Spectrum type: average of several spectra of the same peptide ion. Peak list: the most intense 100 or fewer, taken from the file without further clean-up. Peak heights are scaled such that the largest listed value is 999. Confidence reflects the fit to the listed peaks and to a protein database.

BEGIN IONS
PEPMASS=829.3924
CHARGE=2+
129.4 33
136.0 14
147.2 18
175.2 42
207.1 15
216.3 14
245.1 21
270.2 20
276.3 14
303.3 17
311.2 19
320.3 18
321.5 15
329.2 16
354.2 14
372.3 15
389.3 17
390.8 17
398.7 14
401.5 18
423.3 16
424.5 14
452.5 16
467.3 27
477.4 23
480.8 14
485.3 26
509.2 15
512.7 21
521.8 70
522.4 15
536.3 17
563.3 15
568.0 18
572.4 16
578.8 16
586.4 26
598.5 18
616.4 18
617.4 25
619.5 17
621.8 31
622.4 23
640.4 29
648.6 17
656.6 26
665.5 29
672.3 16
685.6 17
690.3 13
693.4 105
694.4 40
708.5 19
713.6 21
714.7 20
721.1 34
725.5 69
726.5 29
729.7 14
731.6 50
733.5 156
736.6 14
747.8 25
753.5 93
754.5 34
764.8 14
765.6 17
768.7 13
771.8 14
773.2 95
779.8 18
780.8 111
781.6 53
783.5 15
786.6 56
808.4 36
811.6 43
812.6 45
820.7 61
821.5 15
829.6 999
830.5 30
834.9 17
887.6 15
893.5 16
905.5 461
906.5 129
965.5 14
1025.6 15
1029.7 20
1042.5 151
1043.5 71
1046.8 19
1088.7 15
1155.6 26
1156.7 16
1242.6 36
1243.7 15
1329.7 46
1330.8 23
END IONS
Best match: ISQSSLHPDSEQSSR, 0.99
Modified residues: none; Formula: C66H108N22O28; Matched intensity: 42%; Bond coverage: 10 of 14
Marked peaks:
175.2 y1
311.2 b3-H2O
329.2 b3
477.4 y4
485.3 b5-H2O
521.8 y9^2+
616.4 b6
693.4 y6
694.4 y6 M+1
725.5 a7
733.5 b14-H2O^2+
753.5 b7
754.5 b7 M+1
773.2 y14^2+
808.4 y7
820.7 prec-H2O^2+
905.5 y8
906.5 y8 M+1
965.5 b9
1042.5 y9
1043.5 y9 M+1
1155.6 y10
1156.7 y10 M+1
1242.6 y11
1243.7 y11 M+1
1329.7 y12
1330.8 y12 M+1

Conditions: Organism: Zea mays. Fragmentation | HCD. Fragment m/z values are accurate only to about 0.5.